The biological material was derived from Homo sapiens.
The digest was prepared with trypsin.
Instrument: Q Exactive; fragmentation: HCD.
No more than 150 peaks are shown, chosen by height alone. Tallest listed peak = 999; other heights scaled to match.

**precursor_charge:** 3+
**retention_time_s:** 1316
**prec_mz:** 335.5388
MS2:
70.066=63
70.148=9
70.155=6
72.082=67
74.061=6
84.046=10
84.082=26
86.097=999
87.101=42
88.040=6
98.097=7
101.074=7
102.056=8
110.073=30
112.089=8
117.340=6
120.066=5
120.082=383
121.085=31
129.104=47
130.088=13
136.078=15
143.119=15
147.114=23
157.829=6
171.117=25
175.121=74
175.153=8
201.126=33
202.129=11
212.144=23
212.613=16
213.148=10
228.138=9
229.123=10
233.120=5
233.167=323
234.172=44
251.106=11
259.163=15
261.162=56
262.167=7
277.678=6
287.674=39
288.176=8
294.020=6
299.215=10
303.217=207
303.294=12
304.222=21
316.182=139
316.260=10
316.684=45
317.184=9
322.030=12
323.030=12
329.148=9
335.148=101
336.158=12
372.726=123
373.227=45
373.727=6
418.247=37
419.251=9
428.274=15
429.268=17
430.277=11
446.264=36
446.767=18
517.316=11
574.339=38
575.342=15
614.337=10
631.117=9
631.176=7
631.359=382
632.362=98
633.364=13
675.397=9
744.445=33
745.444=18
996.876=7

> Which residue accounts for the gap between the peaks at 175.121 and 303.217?
Gap: 128.096 | Match: lysine (K) | Residue mass: 128.095

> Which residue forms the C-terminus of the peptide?
The residue is arginine (R).

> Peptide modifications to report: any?
Modifications to report: none.

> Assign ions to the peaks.
175.121 (y1 +R), 303.217 (y2 +K), 418.247 (y3 +D), 517.316 (y4 +V), 259.163 (y4^2+), 574.339 (y5 +G), 287.674 (y5^2+), 631.359 (y6 +G), 316.182 (y6^2+), 744.445 (y7 +L), 372.726 (y7^2+), 446.264 (y8^2+ +F), 261.162 (b2 +IF), 614.337 (y6-17), 233.167 (a2), 143.119 (internal-LG-28), 171.117 (internal-LG), 228.138 (internal-LGG), 329.148 (internal-GGVD), 72.082 (immonium V), 84.082 (immonium K-17), 86.097 (immonium L/I), 88.040 (immonium D), 112.089 (immonium R-17), 120.082 (immonium F), 87.101 (immonium L/I isotope), 121.085 (immonium F isotope), 234.172 (a2 isotope), 262.167 (b2 isotope), 288.176 (y5^2+ isotope), 304.222 (y2 isotope), 316.684 (y6^2+ isotope), 317.184 (y6^2+ 2nd isotope), 373.227 (y7^2+ isotope), 373.727 (y7^2+ 2nd isotope), 419.251 (y3 isotope), 446.767 (y8^2+ isotope), 575.342 (y5 isotope), 632.362 (y6 isotope), 633.364 (y6 2nd isotope), 745.444 (y7 isotope)

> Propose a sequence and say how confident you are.
IFLGGVDKR
Estimated probability: 99%
Lower-ranked matches: n/a

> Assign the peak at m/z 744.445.
m/z 744.445, ion y7, the last 7 residues (LGGVDKR), charge 1+.

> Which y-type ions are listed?
y1, y2, y3, y4, y5, y6, y7 and y8.